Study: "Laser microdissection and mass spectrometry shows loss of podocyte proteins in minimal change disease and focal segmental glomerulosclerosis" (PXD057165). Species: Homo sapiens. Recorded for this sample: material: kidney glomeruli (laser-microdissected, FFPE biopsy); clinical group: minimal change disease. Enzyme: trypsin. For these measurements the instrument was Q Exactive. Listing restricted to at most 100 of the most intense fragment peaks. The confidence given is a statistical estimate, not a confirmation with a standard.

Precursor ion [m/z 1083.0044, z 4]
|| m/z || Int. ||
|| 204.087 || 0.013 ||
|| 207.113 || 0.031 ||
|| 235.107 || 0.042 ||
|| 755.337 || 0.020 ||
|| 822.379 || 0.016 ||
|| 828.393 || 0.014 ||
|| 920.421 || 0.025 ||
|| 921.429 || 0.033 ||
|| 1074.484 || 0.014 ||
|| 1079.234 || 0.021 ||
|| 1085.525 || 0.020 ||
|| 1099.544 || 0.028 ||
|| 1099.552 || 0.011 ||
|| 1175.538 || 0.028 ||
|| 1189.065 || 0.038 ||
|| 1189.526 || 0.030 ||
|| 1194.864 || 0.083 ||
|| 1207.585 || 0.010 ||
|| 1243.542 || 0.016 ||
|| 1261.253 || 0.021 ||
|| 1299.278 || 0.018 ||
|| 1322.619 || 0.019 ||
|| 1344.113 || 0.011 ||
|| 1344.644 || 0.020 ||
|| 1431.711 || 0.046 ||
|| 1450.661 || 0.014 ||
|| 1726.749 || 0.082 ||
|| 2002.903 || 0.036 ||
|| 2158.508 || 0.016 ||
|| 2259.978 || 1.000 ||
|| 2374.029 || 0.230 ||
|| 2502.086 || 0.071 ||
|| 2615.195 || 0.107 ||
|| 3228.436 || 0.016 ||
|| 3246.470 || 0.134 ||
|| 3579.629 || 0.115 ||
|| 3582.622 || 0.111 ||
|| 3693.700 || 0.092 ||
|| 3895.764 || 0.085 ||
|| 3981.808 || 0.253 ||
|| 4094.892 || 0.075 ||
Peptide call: YALSNSIGPVREGSPDALQNPC(cam)YIGTHGC(cam)DTNAAC(cam)RPGPR
Est. probability: 90%
Other possibilities: none
Modified residues: carbamidomethylation on C22, carbamidomethylation on C29 and carbamidomethylation on C35 | Elemental formula: C180H282N58O61S3 | Monoisotopic mass: 4327.9910 Da | Precursor error: -0.6 ppm | Intensity explained: 66% | Protein: Nidogen-1 (NID1, P14543) | Residues: 651-690 | Organism: Homo sapiens | Measured neutral mass: 4327.988 Da | Order not fixed by the main ion series: Y1-A2, S4-S6, I7-S14, P15-L18, P21-C22, G25-D30, T31-R40
Annotation:
* 2259.978 = y20
* 3981.808 = y37
* 2374.029 = y21
* 3693.700 = y34
* 1726.749 = y16
* 4094.892 = y38
* 2502.086 = y22
* 1431.711 = b14
* 235.107 = b2
* 2002.903 = y18
* 207.113 = a2
* 1099.544 = y10
* 920.421 = y17²⁺